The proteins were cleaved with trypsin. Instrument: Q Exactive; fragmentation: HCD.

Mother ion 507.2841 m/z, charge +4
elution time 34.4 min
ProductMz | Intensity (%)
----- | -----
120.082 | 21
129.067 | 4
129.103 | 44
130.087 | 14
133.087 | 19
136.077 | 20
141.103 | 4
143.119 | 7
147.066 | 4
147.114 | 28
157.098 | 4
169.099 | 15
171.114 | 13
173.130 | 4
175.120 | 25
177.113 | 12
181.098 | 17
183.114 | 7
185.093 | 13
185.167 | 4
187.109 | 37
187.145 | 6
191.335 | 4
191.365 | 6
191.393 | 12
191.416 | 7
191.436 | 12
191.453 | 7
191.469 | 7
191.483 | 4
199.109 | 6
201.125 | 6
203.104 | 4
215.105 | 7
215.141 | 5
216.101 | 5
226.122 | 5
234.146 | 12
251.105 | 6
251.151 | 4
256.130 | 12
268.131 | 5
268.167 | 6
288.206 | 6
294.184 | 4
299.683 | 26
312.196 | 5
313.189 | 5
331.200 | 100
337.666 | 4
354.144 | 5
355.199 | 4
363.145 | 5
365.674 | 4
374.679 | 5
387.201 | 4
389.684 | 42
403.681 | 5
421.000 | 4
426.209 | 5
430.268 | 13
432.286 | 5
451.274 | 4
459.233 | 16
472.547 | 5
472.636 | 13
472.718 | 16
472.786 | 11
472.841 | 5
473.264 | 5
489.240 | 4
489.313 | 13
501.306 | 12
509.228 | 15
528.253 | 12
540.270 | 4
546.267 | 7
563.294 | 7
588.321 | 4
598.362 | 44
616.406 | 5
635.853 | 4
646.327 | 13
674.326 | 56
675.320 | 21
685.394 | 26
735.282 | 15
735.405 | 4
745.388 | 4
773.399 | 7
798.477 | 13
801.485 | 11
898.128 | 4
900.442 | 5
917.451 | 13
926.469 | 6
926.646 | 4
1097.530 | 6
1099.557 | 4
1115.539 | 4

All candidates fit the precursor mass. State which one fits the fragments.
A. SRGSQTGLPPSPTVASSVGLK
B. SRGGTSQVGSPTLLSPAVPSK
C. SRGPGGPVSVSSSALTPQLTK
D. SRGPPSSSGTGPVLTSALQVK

It is B, SRGGTSQVGSPTLLSPAVPSK.

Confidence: 99%
Peak annotations: 129.103: y1-H2O, 130.087: y1-NH3, 147.114: y1, 157.098: y3-H2O++, 216.101: int(GGT), 234.146: y2, 256.130: int(SPA), 268.167: int(PAV), 294.184: int(PTL-H2O), 299.683: y6++, 312.196: int(PTL), 313.189: y3-H2O, 331.200: y3, 337.666: b7++, 355.199: int(SPAV), 387.201: b8++, 430.268: y4, 459.233: b5, 501.306: y5, 528.253: b6-H2O, 546.267: b6, 598.362: y6, 646.327: a7, 674.326: b7, 685.394: y7, 773.399: b8, 798.477: y8, 917.451: b10